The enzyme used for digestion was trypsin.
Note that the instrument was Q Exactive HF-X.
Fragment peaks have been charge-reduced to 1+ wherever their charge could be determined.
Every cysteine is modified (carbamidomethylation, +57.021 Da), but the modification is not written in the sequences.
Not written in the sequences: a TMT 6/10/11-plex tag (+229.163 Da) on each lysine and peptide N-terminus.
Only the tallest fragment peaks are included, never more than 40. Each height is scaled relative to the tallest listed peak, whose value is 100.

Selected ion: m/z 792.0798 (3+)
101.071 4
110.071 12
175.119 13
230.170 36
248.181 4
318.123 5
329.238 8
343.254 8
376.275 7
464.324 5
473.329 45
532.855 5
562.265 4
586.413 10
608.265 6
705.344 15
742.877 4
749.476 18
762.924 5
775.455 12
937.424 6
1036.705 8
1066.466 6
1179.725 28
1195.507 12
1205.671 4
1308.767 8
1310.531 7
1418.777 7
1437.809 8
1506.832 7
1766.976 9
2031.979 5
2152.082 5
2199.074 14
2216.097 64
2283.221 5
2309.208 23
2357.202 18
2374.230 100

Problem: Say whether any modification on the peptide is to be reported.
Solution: No.

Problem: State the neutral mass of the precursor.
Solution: Computed: 2373.218 Da. Method: (m/z − 1.00728) × 3.

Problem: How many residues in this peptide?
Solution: Peptide length = 15 residues.

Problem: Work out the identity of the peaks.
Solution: 110.071 [immonium H]; 175.119 [y1]; 230.170 [whole tag]; 318.123 [y2-17]; 343.254 [b1]; 464.324 [b4^2+]; 532.855 [b5^2+]; 608.265 [y4]; 762.924 [b9^2+]; 937.424 [y7]; 1066.466 [y8]; 1179.725 [b6]; 1195.507 [y9]; 1308.767 [b7]; 1310.531 [y10]; 1437.809 [b8]; 1506.832 [b9-18]; 1766.976 [b11]; 2031.979 [y14]; 2374.230 [precursor]

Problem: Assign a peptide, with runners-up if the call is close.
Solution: LLKNHDEESLECLCR - 0.99